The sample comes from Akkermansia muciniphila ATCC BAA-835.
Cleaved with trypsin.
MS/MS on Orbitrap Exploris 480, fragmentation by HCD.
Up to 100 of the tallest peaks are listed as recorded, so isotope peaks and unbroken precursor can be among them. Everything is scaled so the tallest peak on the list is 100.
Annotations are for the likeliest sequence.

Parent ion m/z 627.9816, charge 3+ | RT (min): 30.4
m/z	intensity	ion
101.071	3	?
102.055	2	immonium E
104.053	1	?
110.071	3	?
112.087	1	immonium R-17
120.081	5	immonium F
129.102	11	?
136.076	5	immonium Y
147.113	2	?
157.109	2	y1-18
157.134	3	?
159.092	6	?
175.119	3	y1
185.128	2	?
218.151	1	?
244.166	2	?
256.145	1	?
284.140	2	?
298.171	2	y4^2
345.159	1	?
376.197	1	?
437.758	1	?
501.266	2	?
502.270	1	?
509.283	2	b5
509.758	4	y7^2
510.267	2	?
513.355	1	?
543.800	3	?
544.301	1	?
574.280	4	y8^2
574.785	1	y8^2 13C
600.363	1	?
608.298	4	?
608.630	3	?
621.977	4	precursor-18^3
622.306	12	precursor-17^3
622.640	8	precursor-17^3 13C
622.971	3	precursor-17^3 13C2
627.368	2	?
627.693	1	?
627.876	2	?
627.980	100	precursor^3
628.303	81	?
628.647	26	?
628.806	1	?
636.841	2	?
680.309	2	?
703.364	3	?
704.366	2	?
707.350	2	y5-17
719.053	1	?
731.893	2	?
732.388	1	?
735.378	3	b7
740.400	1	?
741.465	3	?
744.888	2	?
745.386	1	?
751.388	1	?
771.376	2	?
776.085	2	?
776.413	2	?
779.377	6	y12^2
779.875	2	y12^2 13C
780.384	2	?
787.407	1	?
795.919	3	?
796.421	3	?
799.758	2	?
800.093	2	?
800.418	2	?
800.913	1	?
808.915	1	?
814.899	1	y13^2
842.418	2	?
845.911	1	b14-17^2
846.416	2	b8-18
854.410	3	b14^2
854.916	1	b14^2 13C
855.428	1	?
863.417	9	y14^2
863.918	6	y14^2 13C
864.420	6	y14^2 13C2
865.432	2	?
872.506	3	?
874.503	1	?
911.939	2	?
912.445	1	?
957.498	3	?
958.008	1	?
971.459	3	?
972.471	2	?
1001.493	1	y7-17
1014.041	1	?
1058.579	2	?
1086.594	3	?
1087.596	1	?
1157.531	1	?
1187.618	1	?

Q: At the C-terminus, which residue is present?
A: Arginine, i.e. R.

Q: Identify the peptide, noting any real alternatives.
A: RPAPSPEEFFERYTR (prob. 99%)
Probable co-eluting peptide: LAGNKIGKEGNLQEWMIDRIPK (4+), giving y1 147.11, b2 185.13, y2 244.17, y6 741.47, y7 872.51, y8 1058.58, y9 1187.62